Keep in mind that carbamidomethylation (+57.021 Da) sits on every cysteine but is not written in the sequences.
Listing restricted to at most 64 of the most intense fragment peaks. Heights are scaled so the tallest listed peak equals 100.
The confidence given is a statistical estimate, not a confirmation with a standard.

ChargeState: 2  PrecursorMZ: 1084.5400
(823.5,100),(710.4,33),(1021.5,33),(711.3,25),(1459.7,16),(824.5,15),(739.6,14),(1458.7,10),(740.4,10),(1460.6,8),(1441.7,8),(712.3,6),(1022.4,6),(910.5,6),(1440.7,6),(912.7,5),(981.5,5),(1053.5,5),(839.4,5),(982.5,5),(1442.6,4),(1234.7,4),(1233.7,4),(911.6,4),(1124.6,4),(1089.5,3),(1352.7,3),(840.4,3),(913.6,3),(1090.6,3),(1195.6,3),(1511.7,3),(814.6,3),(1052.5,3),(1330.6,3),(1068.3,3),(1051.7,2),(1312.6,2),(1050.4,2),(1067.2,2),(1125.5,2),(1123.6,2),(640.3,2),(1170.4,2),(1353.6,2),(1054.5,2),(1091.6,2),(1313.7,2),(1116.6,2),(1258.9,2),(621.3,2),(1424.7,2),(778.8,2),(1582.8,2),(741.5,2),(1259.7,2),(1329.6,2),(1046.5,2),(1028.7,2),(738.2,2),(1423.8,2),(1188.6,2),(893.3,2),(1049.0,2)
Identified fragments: 710.4 y8, 839.4 y9 +E, 910.5 y10 +A, 981.5 y11 +A, 1052.5 y12 +A, 1123.6 y13 +A, 1352.7 y16 +SAA, 1329.6 b18, 1458.7 b19 +E, 640.3 b9-H2O, 1440.7 b19-H2O, 840.4 y9 13C, 911.6 y10 13C, 1353.6 y16 13C
Rank 1: ATGTGGAAASASAAAAAAEPPGGGVRA
Assignment confidence: highly likely
Chemical formula: C88H146N30O34
Monoisotopic mass: 2167.0618 Da
Matched intensity: 20%
Bond coverage: 7 of 26
Source protein: KOW domain-containing protein (CHLRE_07g330450v5, A0A2K3DJU3)
Protein's organism: Chlamydomonas reinhardtii
Precursor neutral mass: 2167.065 Da
Residues whose order the peaks leave open: A1-A11, S12-A14, P20-A27

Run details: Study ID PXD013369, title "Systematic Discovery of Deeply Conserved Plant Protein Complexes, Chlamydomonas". Organism: Chlamydomonas reinhardtii. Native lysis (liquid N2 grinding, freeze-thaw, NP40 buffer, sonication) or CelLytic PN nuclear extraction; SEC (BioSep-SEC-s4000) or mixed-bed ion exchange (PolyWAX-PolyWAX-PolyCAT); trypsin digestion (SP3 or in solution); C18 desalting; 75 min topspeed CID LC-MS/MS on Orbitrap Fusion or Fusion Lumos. Recorded for this sample: run type: fraction series; strain: UTEX 2337 (cell wall-less); material: whole cells; extract: nuclear extract (CelLytic PN kit); method: size exclusion fractionation (BioSep-SEC-s4000), Orbitrap Fusion; fraction: 14. Digestion of the proteins employed trypsin. Expect fragment mass errors of up to 0.5 m/z.